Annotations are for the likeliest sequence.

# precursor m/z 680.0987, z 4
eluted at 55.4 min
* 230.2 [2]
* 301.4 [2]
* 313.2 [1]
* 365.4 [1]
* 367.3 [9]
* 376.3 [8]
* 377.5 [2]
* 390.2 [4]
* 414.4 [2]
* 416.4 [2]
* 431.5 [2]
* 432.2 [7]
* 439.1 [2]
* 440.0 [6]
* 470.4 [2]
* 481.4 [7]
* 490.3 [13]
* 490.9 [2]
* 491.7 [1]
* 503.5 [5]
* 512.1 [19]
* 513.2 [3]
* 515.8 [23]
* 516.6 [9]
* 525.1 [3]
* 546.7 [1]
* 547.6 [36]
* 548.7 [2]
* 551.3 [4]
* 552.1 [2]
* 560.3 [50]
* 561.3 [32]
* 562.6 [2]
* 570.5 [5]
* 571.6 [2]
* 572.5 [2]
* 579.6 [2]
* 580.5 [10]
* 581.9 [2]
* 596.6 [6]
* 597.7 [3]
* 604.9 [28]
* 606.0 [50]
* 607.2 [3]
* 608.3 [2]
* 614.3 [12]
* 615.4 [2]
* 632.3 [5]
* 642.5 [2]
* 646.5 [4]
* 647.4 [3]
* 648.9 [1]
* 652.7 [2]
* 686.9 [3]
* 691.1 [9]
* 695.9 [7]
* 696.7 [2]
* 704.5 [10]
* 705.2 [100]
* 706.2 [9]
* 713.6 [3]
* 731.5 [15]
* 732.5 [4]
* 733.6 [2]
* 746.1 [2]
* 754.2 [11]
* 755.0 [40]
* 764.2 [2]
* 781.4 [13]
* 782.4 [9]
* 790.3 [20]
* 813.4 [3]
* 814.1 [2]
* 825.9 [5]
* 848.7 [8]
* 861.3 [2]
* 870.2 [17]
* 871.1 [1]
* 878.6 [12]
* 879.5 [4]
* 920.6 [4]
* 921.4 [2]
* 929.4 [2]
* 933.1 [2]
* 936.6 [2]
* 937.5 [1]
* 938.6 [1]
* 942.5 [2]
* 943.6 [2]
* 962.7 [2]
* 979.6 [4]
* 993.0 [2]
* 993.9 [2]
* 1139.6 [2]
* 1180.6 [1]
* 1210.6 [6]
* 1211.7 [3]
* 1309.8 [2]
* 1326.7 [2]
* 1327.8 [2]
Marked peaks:
m/z 705.2: y8 2+
m/z 606.0: b9 2+
m/z 547.6: y5 2+
m/z 604.9: y6 2+
m/z 790.3: y10 2+
m/z 512.1: y4 2+
m/z 870.2: y11 2+
m/z 731.5: b5
m/z 490.3: b7 2+
m/z 878.6: b6
m/z 614.3: y12 3+ or b4-H2O
m/z 754.2: y9 2+
m/z 580.5: y11 3+
m/z 367.3: y2 2+
m/z 691.1: b11 2+
m/z 376.3: y1
m/z 848.7: b14 2+
m/z 1210.6: b9
m/z 632.3: b4
m/z 879.5: b6 isotope
m/z 646.5: b10-H2O 2+
m/z 732.5: b5 isotope
m/z 979.6: b7
m/z 920.6: y12 2+
m/z 1211.7: b9 isotope
m/z 377.5: y1 isotope
Top candidate: (+229.16)-TADDVFTC(+57.02)AVAEDAC(+57.02)EK(+229.16)K(+229.16) (99%)
Modifications: a TMT 6/10/11-plex tag on the N-terminus, carbamidomethylation on C8, carbamidomethylation on C15, a TMT 6/10/11-plex tag on K17 and a TMT 6/10/11-plex tag on K18; Calculated monoisotopic mass: 2716.3657 Da; Precursor mass error: +0.0 ppm; Explained intensity: 54%; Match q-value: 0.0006; Source protein: Uncharacterized protein (PECAL_5P24030, A0A8J2SX54); Position in protein: 77-94; Observed mass: 2716.366 Da

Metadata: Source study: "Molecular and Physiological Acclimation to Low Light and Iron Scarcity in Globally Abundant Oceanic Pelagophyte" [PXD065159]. This sample is of Pelagomonas calceolata origin. The study examines how the marine pelagophyte Pelagomonas calceolata acclimates to combined iron and light limitation. Cultures grown at high or low light and iron replete, deplete, or iron-resupplied were sampled at day and night for TMT-labelled proteomics, pooled into five TMT 10-plex sets with internal reference channels and fractionated by high-pH chromatography. Recorded for this sample: strain: CCMP1756; material: cells; medium: Aquil synthetic seawater; mixed conditions: iron replete, deplete and resupply at high and low light, day and night, plus pooled reference; fraction: 4. Proteolysis: trypsin. How were the spectra acquired? On LTQ Orbitrap Velos, using CID. MS2 resolution: low (0.5 m/z tolerance).